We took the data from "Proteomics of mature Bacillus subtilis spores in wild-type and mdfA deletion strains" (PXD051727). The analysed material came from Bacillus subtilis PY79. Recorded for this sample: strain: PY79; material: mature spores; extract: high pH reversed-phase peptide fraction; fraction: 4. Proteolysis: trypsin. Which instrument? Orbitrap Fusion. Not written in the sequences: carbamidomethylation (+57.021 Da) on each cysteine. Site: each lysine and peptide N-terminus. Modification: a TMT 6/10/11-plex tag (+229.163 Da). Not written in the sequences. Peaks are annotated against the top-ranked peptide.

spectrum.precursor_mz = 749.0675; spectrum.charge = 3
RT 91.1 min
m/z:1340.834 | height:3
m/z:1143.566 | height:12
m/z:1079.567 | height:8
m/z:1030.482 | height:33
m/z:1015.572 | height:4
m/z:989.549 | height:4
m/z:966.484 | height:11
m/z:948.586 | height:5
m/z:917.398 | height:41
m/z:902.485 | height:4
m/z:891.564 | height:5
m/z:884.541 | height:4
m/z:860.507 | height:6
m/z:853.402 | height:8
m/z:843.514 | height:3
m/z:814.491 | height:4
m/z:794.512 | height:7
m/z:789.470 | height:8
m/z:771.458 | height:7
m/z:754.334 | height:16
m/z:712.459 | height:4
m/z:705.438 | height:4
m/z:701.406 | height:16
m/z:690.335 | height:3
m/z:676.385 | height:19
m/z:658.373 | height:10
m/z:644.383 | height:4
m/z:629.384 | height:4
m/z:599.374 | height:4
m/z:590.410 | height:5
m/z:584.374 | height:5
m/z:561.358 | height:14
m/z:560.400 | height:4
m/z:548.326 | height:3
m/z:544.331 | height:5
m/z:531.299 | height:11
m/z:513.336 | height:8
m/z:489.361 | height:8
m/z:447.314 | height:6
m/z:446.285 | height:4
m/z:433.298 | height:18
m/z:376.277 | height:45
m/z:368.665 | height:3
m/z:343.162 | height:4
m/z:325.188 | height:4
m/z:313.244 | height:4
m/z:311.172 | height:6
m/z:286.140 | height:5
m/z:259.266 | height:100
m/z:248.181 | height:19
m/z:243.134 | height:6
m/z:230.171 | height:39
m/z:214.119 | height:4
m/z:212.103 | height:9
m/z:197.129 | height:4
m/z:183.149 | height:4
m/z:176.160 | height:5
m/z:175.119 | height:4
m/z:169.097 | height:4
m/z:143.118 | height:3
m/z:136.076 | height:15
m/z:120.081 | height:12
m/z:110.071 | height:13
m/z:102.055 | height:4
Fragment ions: 376.277 = y1 +K | 433.298 = y2 +G | 561.358 = y3 +Q | 676.385 = y4 +D | 789.470 = y5 +I | 860.507 = y6 +A | 989.549 = y7 +E | 754.334 = b4 | 917.398 = b5 +Y | 1030.482 = b6 +L | 1143.566 = b7 +L | 544.331 = y3-NH3 | 658.373 = y4-H2O | 771.458 = y5-H2O | 690.335 = b4-CH4SO | 853.402 = b5-CH4SO | 966.484 = b6-CH4SO | 1079.567 = b7-CH4SO | 102.055 = imm(E) | 136.076 = imm(Y) | 230.171 = cleaved tag
Proposed peptides:
- M(ox)M(ox)TEYLLLEAIDQGK - 99%
Modified residues: oxidation on M1 and oxidation on M2 | Formula: C93[13C]8H167N19[15N]2O31S2 | Theoretical neutral mass: 2244.1787 Da | Precursor error: +0.9 ppm | Intensity explained: 49% | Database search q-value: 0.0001 | Species: Bacillus subtilis | Stretches of unproven order: M1-E4